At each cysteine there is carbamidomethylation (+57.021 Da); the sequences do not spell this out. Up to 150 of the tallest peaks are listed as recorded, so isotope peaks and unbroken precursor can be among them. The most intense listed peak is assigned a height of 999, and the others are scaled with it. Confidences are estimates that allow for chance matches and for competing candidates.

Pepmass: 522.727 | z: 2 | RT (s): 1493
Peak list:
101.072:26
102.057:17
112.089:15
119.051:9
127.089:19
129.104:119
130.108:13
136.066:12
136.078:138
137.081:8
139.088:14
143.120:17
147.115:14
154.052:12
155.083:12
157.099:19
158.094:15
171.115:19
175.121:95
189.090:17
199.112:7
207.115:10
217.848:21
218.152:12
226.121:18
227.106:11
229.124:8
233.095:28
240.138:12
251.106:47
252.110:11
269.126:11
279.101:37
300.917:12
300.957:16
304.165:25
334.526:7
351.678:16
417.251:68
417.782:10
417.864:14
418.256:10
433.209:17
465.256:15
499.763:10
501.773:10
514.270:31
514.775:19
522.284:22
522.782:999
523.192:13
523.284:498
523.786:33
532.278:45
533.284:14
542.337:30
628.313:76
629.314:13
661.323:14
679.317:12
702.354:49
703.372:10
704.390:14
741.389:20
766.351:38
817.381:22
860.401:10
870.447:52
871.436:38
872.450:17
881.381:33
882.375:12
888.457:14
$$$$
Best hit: YDSM[+15.9949]VEER (secure)
Mods: oxidation on M4; Monoisotopic mass: 1043.4230 Da; Share of listed intensity explained: 21%; Species: Carnobacterium maltaromaticum; Order taken from the database: none
Peaks accounted for: 175.121 [y1], 304.165 [y2], 433.209 [y3], 532.278 [y4], 679.317 [y5], 766.351 [y6], 881.381 [y7], 279.101 [b2], 158.094 [y1-NH3], 514.270 [y4-H2O], 702.354 [y6-CH4SO], 817.381 [y7-CH4SO], 251.106 [a2], 102.057 [imm E], 112.089 [imm R-NH3], 136.078 [imm Y], 137.081 [imm Y M+1], 252.110 [a2 M+1], 533.284 [y4 M+1]

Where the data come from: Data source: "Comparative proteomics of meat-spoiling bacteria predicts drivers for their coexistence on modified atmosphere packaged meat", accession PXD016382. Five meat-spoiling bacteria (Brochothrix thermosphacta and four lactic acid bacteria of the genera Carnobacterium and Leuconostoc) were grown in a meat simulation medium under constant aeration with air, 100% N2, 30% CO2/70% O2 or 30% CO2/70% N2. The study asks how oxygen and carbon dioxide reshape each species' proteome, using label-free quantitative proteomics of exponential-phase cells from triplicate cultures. Conditions of this sample: material: bacterial cells; medium: meat simulation medium; time: exponential growth phase. The peptides result from digestion with trypsin. Instrument used: Q Exactive HF-X. Fragmentation used: HCD.